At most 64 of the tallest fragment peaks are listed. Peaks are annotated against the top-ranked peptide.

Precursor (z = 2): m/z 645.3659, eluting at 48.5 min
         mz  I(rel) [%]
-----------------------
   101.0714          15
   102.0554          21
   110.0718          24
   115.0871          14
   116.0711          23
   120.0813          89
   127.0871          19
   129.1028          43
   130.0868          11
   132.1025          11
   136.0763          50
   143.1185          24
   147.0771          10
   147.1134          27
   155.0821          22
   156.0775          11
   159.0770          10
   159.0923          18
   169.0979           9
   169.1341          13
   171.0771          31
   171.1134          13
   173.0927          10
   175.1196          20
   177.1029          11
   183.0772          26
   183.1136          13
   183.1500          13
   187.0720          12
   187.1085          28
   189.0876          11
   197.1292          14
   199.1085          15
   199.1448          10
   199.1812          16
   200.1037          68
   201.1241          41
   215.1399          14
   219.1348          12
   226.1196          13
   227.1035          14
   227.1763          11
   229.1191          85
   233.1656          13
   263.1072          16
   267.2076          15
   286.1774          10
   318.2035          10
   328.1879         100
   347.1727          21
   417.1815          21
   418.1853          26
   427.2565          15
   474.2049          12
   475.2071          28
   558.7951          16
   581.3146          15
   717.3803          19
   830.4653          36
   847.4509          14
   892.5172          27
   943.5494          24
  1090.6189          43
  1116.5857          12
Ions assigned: 147.11: y1 +K, 717.38: y6, 830.47: y7 +L, 943.55: y8 +I, 1090.62: y9 +F, 200.10: b2 +AQ, 347.17: b3 +F, 129.10: y1-H2O, 130.09: y1-NH3, 183.08: b2-NH3, 101.07: imm. Q, 102.06: imm. E, 120.08: imm. F
Peptide: AQFILEQLAEK (0.99)
Formula: C59H96N14O18; Theoretical neutral mass: 1288.7027 Da; Precursor error: +11.3 ppm; Share of listed intensity explained: 30%; Stretches of unproven order: A1-Q2, E6-E10

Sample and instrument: Digestion of the proteins employed trypsin. How were the spectra acquired? On Orbitrap Exploris 480, using HCD.